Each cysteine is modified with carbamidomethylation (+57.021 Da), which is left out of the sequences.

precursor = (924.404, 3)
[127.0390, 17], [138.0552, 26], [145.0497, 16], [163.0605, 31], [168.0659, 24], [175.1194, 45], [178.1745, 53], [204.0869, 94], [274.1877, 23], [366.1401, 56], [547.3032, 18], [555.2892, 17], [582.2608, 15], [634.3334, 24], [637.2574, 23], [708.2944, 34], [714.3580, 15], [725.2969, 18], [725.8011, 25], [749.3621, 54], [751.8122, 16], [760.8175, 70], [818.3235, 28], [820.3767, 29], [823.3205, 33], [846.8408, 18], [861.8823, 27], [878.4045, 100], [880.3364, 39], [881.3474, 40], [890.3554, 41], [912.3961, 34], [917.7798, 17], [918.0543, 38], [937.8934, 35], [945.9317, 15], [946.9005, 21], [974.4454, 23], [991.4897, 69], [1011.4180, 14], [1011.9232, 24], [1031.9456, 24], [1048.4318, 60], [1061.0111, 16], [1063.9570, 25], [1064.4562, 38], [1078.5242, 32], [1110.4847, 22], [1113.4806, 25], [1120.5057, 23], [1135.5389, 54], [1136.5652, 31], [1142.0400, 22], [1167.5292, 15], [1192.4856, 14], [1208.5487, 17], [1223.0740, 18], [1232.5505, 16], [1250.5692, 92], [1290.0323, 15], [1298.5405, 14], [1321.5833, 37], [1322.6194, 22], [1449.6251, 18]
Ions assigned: 878.4045 = y7; 1250.5692 = y11; 760.8175 = b16 2+; 991.4897 = y8; 1048.4318 = b11; 1135.5389 = y10; 749.3621 = y6; 175.1194 = y1; 890.3554 = b19 2+; 881.3474 = b19-H2O 2+; 880.3364 = b9; 918.0543 = parent-H2O 3+; 937.8934 = b20-H2O 2+; 708.2944 = b7; 823.3205 = b8; 1078.5242 = y9; 818.3235 = b17 2+; 861.8823 = y16 2+; 725.8011 = b15 2+ isotope; 1011.9232 = b21 2+ isotope; 634.3334 = y5; 1031.9456 = y20 2+; 274.1877 = y2; 637.2574 = b6; 974.4454 = y19 2+; 946.9005 = b20 2+; 547.3032 = y4; 846.8408 = b18 2+; 725.2969 = b15 2+; 1232.5505 = y11-H2O; 751.8122 = b16-H2O 2+; 945.9317 = y18 2+; 1290.0323 = b26-NH3 2+; 1298.5405 = b26 2+; 1011.4180 = b21 2+; 1192.4856 = b13
Ranked matches: {"HPSDEAAN[Deamidated]GPASGEQADGSLEDSCIVR selected as M+1": "90%"}
Modifications: deamidation on N8; Elemental formula: C110H172N34O48S; Intensity explained: 62%; Cleavages seen: 17 of 26; Protein match: Sphingomyelin phosphodiesterase 3 (Smpd3, Q9JJY3); Order taken from the database: H1-A6, P10-A11, S12-G13, E14-Q15, C24-I25

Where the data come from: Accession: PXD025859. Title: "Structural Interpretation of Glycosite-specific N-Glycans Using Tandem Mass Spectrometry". Digestion enzyme: trypsin. Acquisition details: instrument Orbitrap Fusion Lumos, fragmentation HCD.